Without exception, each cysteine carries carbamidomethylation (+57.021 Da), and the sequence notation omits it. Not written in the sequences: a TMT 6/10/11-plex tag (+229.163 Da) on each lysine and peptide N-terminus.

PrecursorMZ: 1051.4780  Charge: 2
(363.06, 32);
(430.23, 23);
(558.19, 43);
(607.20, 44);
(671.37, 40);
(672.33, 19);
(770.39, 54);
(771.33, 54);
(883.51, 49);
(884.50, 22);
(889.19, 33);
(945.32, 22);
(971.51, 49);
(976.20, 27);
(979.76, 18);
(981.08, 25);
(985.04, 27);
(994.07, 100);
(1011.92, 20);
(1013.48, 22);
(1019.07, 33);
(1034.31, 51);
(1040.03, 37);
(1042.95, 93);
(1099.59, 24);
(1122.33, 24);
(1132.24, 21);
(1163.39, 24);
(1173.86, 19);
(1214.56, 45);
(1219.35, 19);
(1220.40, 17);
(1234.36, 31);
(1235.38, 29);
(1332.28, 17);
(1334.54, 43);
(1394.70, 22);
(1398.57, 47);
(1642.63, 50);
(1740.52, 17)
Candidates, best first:
1) AEQLVLSGADS[Phospho]DEDTSR, probability 0.95
Mods: phosphorylation on S11
Monoisotopic mass: 2100.9415 Da
Neutral mass: 2100.941 Da
Residues the ladder does not order: A1-E2, G8-D10, S11-D12, E13-D14, T15-R17
Explained peaks:
363.06 → y(3)
430.23 → b(2)
558.19 → b(3)
607.20 → y(5)
671.37 → b(4)
672.33 → b(4) M+1
770.39 → b(5)
883.51 → b(6)
884.50 → b(6) M+1
889.19 → y(7)
1034.31 → y(10)-H3PO4
1042.95 → parent-H2O 2+
1132.24 → y(10)
1219.35 → y(11)
1220.40 → y(11) M+1
1234.36 → y(12)-H3PO4
1235.38 → y(12)-H3PO4 M+1
1332.28 → y(12)

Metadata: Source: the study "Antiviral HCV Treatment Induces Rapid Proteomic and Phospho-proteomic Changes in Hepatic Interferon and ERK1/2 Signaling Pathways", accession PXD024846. Species sampled: Homo sapiens. Recorded for this sample: material: liver biopsy; clinical group: chronic hepatitis C virus infection; treatment: before and after direct-acting antiviral therapy mixed in TMT plex. Source instrument: Orbitrap Fusion. Fragments were measured at unit resolution, so match them within 0.5 m/z.